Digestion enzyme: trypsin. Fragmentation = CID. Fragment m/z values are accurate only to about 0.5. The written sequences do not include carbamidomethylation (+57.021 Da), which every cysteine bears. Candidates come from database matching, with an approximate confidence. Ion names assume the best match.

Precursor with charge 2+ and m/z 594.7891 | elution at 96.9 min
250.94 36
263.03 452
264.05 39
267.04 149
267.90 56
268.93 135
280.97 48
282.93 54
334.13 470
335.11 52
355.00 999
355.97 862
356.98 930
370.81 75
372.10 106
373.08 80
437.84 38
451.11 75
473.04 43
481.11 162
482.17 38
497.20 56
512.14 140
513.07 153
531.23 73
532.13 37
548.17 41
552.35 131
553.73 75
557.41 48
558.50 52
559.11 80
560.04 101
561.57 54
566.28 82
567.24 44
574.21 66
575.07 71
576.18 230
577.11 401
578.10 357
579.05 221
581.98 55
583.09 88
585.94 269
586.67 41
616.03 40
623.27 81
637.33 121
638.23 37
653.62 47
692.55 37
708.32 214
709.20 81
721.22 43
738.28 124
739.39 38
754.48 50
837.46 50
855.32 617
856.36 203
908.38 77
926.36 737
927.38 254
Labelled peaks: 263.03 y2 +PF; 334.13 y3 +A; 481.11 y4 +F; 552.35 y5 +A; 623.27 y6 +A; 738.28 y7 +D; 451.11 b4; 566.28 b5 +D; 637.33 b6 +A; 708.32 b7 +A; 855.32 b8 +F; 926.36 b9 +A; 548.17 b5-H2O; 908.38 b9-H2O; 585.94 precursor-H2O++; 482.17 y4 iso1; 638.23 b6 iso1; 709.20 b7 iso1; 739.39 y7 iso1; 856.36 b8 iso1; 927.38 b9 iso1
Proposed peptides:
- FGFVDAAFAPF: 99%
PTMs: none; Mass error: -1.3 ppm; Backbone bonds with an ion: 6 of 10; Neutral mass: 1187.564 Da; Peptide ends: one end was not made by the enzyme